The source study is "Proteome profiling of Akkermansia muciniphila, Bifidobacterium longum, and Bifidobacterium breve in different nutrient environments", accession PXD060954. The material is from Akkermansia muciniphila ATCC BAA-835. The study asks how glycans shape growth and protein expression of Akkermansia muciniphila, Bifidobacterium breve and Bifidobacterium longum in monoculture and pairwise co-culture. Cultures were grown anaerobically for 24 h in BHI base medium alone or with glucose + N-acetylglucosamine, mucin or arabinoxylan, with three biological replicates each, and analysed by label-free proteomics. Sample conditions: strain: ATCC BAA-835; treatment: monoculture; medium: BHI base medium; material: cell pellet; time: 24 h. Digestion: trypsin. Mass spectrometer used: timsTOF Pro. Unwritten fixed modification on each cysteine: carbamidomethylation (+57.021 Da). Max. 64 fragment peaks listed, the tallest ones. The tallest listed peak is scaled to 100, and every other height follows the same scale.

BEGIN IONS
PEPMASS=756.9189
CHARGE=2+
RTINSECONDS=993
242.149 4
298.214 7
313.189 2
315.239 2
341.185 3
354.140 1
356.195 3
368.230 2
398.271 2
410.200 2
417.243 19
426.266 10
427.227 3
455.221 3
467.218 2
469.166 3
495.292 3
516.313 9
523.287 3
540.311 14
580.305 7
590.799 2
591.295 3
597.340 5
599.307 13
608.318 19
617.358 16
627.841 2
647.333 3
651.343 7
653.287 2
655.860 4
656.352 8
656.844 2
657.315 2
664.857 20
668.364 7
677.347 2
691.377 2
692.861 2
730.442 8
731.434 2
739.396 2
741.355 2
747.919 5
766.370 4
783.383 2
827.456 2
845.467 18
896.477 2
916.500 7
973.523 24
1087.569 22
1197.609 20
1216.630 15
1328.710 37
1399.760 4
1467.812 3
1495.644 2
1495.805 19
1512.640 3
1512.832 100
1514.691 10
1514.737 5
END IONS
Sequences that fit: {"LALQNGADLTVGNVK": 0.99}
Calculated monoisotopic mass: 1511.8308 Da
Mass error: -5.0 ppm
Intensity explained: 80%
Cleavages seen: 11 of 14
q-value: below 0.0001
Protein match: PEP-CTERM sorting domain-containing protein (Amuc_1333, B2UKN4)
Species: Akkermansia muciniphila
Observed mass: 1511.823 Da
Residues whose order the peaks leave open: G12-K15
Annotated peaks: 417.243 -> y4; 516.313 -> y5; 617.358 -> y6; 730.442 -> y7; 845.467 -> y8; 916.500 -> y9; 973.523 -> y10; 1087.569 -> y11; 608.318 -> y12++; 1328.710 -> y13; 664.857 -> y13++; 1399.760 -> y14; 298.214 -> b3; 426.266 -> b4; 540.311 -> b5; 597.340 -> b6; 668.364 -> b7; 783.383 -> b8; 896.477 -> b9; 827.456 -> y8-H2O; 1197.609 -> y12-H2O; 599.307 -> y12-H2O++; 655.860 -> y13-H2O++; 656.352 -> y13-NH3++; 691.377 -> y14-H2O++; 523.287 -> b5-NH3; 580.305 -> b6-NH3; 651.343 -> b7-NH3; 766.370 -> b8-NH3; 398.271 -> a4; 747.919 -> p-H2O++; 1512.832 -> p; 242.149 -> int LQ; 427.227 -> int ALQN